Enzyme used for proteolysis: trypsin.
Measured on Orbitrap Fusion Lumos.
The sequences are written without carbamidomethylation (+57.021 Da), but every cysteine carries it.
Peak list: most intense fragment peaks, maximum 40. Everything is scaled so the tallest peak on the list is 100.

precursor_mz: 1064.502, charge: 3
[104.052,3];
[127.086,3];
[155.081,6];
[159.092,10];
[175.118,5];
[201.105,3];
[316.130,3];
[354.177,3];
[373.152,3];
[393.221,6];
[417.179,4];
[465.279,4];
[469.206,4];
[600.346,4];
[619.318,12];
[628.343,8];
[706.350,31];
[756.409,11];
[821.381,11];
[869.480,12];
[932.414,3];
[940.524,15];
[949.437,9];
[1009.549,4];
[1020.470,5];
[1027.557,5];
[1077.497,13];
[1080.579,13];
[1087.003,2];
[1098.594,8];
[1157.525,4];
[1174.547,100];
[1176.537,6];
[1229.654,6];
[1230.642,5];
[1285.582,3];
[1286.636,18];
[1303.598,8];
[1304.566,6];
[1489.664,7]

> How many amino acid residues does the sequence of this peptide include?
29 residues long.

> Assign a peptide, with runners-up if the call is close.
LLTHYQLASAMGPMSTWEPGAQDSPEAFR
Reliability: confident, 99%

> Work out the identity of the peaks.
m/z 104.052: immonium M
m/z 127.086: int. GP-CO
m/z 155.081: int. GP
m/z 159.092: immonium W
m/z 175.118: y1+
m/z 316.130: int. WE
m/z 354.177: int. PGAQ
m/z 373.152: int. GPMS
m/z 393.221: y3+
m/z 417.179: int. TWE
m/z 465.279: b4+
m/z 469.206: int. PGAQD
m/z 600.346: a5+
m/z 619.318: y5+
m/z 628.343: b5+
m/z 706.350: y6+
m/z 756.409: b6+
m/z 821.381: y7+
m/z 869.480: b7+
m/z 932.414: y8-NH3+
m/z 940.524: b8+
m/z 949.437: y8+
m/z 1009.549: b9-H2O+
m/z 1020.470: y9+
m/z 1027.557: b9+
m/z 1077.497: y10+
m/z 1080.579: b10-H2O+
m/z 1098.594: b10+
m/z 1157.525: y11-NH3+
m/z 1174.547: y11+
m/z 1285.582: y12-H2O+
m/z 1286.636: b12+
m/z 1303.598: y12+
m/z 1489.664: y13+